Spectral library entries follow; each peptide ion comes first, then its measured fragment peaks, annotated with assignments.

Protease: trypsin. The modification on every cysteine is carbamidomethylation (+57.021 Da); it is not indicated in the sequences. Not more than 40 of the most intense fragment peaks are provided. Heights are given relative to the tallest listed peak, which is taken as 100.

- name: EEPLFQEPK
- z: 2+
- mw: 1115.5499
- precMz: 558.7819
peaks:
> (858.472, 45) y7
> (761.420, 20) y6
> (761.393, 17)
> (648.366, 12)
> (648.347, 23)
> (648.324, 25) y5
> (615.340, 11)
> (615.310, 12) int PLFQE
> (501.263, 15) y4
> (492.296, 13)
> (484.228, 11)
> (358.221, 13)
> (355.204, 31) y3-H2O
> (355.191, 25)
> (338.139, 19) b3-H2O
> (276.136, 29)
> (258.112, 11)
> (244.168, 100) y2
> (241.087, 24) b2-H2O
> (240.106, 14)
> (231.102, 48) a2
> (230.117, 11)
> (226.160, 20)
> (213.100, 12)
> (213.086, 21)
> (211.148, 37)
> (195.077, 35)
> (183.153, 54)
> (181.102, 15)
> (175.119, 12)
> (167.085, 11)
> (165.106, 12)
> (147.117, 18)
> (136.081, 12)
> (129.105, 15)
> (120.084, 21) Imm-F
> (102.061, 23)
> (86.102, 21)
> (84.086, 22)
> (84.048, 24)
END
Estimated confidence: 99%

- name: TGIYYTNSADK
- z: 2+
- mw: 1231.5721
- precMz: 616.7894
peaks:
> (961.420, 52) y8
> (961.385, 20)
> (798.390, 11)
> (798.359, 37) y7
> (798.339, 33)
> (780.325, 7)
> (635.308, 29) y6
> (635.281, 38)
> (534.254, 17) y5
> (534.237, 11)
> (466.199, 6) int YTNS
> (448.183, 8)
> (428.187, 7)
> (420.230, 7)
> (420.206, 26) y4
> (402.203, 6) y4-H2O
> (333.184, 15)
> (333.168, 11)
> (327.137, 16) int YY
> (303.129, 9) int TNS
> (299.140, 30) int YY-CO
> (285.120, 19) int TNS-H2O
> (274.103, 9) int SAD
> (272.176, 7)
> (272.159, 16) b3
> (265.121, 11) int YT
> (262.143, 28) y2
> (249.160, 13)
> (245.119, 7)
> (244.133, 6) y2-H2O
> (237.126, 7) int YT-CO
> (216.101, 13) int TN
> (202.084, 14) int NS
> (159.077, 19) b2
> (147.115, 7) y1
> (136.078, 49) Imm-Y
> (131.083, 7) a2
> (130.091, 6)
> (129.106, 9)
> (86.100, 100)
END
Estimated confidence: 99%

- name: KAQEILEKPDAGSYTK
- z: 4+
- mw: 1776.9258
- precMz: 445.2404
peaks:
> (838.429, 35)
> (838.397, 60) y8
> (838.379, 100)
> (838.354, 29)
> (820.367, 20)
> (741.324, 18)
> (674.271, 16)
> (626.308, 38) y6
> (573.240, 16)
> (570.313, 22) b5
> (555.283, 25) y5
> (483.754, 15) y9²⁺
> (457.249, 24) b4
> (457.232, 43)
> (439.228, 38) b4-H2O
> (412.228, 15)
> (411.231, 23) y3
> (410.169, 16)
> (329.150, 16) int AQE
> (328.195, 18) b3
> (311.174, 30) b3-NH3
> (310.186, 18) b3-H2O
> (284.128, 19) int PDA
> (258.105, 22)
> (248.165, 22) y2
> (240.136, 43)
> (222.127, 18)
> (215.144, 25)
> (213.128, 14)
> (213.085, 20)
> (212.139, 14)
> (200.144, 25) b2
> (200.105, 15)
> (195.113, 31)
> (136.079, 20) Imm-Y
> (129.105, 83) y1-H2O
> (86.106, 29)
> (86.100, 61)
> (84.084, 55)
> (84.049, 16)
END
Estimated confidence: 99%